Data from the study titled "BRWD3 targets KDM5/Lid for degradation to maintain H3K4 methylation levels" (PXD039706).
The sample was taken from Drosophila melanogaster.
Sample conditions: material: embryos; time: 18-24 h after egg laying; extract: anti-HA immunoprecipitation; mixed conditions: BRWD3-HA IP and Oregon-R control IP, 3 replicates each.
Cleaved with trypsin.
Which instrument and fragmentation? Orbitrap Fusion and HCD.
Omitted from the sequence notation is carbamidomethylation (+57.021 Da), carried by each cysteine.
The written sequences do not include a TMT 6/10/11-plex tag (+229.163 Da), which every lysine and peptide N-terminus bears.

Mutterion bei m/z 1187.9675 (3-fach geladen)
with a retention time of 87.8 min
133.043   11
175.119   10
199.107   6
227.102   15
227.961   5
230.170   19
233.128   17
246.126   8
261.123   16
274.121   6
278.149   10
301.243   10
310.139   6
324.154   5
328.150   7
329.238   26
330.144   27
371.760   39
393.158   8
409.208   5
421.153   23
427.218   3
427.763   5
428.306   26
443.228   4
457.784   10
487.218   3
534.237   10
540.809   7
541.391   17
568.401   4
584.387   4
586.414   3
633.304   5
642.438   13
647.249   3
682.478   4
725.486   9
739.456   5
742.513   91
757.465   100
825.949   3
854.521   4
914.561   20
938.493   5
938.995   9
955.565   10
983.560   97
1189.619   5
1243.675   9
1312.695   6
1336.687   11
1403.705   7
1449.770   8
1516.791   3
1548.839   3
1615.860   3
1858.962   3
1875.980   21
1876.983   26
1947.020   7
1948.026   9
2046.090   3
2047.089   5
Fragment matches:
- y1, 175.119
- y4, 742.513
- y4^2+, 371.760
- y6, 914.561
- y6^2+, 457.784
- y8, 1189.619
- y9, 1336.687
- y10, 1449.770
- y11, 1548.839
- y14, 1875.980
- y14^2+, 938.493
- y15, 1947.020
- y16, 2046.090
- b1, 329.238
- b2, 428.306
- b3, 541.391
- b4, 642.438
- b5, 757.465
- b6, 854.521
- b7, 983.560
- b9, 1243.675
- b10, 1403.705
- b11, 1516.791
- b12, 1615.860
- y4-NH3, 725.486
- y14-NH3, 1858.962
- b5-H2O, 739.456
- a1, 301.243
- a7, 955.565
- internal-PE-CO, 199.107
- internal-PE, 227.102
- internal-PY-CO, 233.128
- internal-CI-CO, 246.126
- internal-PY, 261.123
- internal-CI, 274.121
- internal-PET-H2O, 310.139
- internal-PEP, 324.154
- internal-PET, 328.150
- internal-PYC, 421.153
- internal-LTDP, 427.218
- internal-PEPY, 487.218
- internal-PYCI, 534.237
- internal-PIK, 568.401
- internal-PYCIV, 633.304
- internal-PEPYC, 647.249
- immonium C(cam), 133.043
- whole tag, 230.170
- y14^2+ M+1, 938.995
- y14 M+1, 1876.983
- y15 M+1, 1948.026
- y16 M+1, 2047.089
Peptide: VVLTDPEPYCIVAPETVIFCDGDPIKR
Probability: 0.99
Alternatives: none found
Molecular formula: C155[13C]8H259N35[15N]2O47S2; Monoisotopic mass: 3560.8665 Da; Error: +4.0 ppm; Cleavages seen: 19 of 26; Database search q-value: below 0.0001; Measured neutral mass: 3560.881 Da; Order not shown by the fragments: P8-Y9, P14-T16, C20-D21, G22-D23, P24-K26